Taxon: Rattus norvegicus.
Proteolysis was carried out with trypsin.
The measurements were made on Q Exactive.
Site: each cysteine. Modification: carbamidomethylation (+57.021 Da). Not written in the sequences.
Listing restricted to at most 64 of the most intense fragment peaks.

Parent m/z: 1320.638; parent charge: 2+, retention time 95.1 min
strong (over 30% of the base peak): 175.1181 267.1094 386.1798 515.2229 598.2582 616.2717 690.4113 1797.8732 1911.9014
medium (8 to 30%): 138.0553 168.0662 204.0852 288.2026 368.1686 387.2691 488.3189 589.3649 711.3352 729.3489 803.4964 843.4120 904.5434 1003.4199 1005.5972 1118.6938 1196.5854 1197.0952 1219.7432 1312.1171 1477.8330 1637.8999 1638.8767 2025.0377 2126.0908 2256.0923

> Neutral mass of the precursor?
That works out to 2639.261 Da: (m/z − 1.00728) × 2.

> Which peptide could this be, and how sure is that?
#1 TFHETLNCCGSNTLTTLTTTVLR, confident

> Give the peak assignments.
175.12 y1, 267.11 internal HE, 288.20 y2, 368.17 b3-18, 386.18 b3, 387.27 y3, 488.32 y4, 515.22 b4, 589.36 y5, 598.26 b5-18, 616.27 b5, 690.41 y6, 711.34 b6-18, 729.35 b6, 803.50 y7, 843.41 b7, 904.54 y8, 1003.42 b8, 1005.60 y9, 1118.69 y10, 1196.59 y21^2, 1197.10 y21^2 M+1, 1219.74 y11, 1312.12 parent-17^2, 1477.83 y14, 1797.87 y16, 1911.90 y17, 2025.04 y18, 2126.09 y19

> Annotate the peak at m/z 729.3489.
The signal at m/z 729.3489 is annotated b6: the first 6 residues (TFHETL), charge 1+.

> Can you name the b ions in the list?
b3, b4, b5, b6, b7 and b8.

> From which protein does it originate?
26 kDa cell surface protein TAPA-1 (rCG_47614, A6HYA2), residues 78 to 100; it is shared, with other genes numbering 1.

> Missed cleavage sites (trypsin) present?
None were missed.